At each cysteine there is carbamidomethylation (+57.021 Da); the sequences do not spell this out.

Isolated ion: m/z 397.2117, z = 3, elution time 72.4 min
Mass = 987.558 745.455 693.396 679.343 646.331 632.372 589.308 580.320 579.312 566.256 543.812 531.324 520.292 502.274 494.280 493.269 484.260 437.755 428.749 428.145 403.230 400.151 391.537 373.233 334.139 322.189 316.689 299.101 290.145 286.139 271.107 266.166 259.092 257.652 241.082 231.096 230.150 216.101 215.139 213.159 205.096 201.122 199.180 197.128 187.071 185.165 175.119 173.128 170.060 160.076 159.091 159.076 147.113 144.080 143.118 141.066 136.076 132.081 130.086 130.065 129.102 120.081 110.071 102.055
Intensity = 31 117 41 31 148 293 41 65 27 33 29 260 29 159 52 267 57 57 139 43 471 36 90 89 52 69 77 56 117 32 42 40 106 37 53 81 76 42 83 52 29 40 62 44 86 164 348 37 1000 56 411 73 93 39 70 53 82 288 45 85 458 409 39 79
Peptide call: WEELTKLDR, 99%
PTMs: none
Elemental formula: C53H84N14O17
Monoisotopic mass: 1188.6139 Da
Error: -0.5 ppm
Matched intensity: 40%
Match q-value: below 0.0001
Explained peaks: {"102.055": "imm E", "159.091": "imm W", "175.119": "y(1)", "257.652": "y(4)-NH3²⁺", "266.166": "y(4)²⁺", "290.145": "y(2)", "316.689": "y(5)²⁺", "373.233": "y(6)²⁺", "391.537": "precursor-NH3³⁺", "403.230": "y(3)", "428.749": "y(7)-H2O²⁺", "437.755": "y(7)²⁺", "493.269": "y(8)-H2O²⁺", "502.274": "y(8)²⁺", "531.324": "y(4)", "632.372": "y(5)", "745.455": "y(6)"}

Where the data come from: Sample species: Mus musculus. The sample: genotype: wild type; material: bladder; extract: integral membrane fraction (carbonate-extracted); time: adult. The peptides come from proteins digested with trypsin.